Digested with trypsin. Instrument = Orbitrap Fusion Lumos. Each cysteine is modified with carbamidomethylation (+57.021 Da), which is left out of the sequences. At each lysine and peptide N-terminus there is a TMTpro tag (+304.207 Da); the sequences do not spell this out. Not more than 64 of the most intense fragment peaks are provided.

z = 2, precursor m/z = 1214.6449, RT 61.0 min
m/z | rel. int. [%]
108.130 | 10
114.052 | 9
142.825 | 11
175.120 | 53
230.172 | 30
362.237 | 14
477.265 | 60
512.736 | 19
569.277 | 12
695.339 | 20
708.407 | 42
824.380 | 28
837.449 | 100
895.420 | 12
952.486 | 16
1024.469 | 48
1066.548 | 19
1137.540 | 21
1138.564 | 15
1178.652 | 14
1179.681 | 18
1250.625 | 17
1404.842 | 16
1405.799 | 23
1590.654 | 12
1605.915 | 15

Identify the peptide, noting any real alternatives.
GDMSEAELLILDEFTTLAR
Confidence: secure

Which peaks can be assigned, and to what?
175.120 -> y_1, 708.407 -> y_6, 837.449 -> y_7, 952.486 -> y_8, 1178.652 -> y_10, 362.237 -> b_1, 477.265 -> b_2, 695.339 -> b_4, 824.380 -> b_5, 895.420 -> b_6, 1024.469 -> b_7, 1137.540 -> b_8, 1250.625 -> b_9

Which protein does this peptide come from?
Ryanodine receptor 2 (Ryr2, E9Q401), residues 3345 to 3363.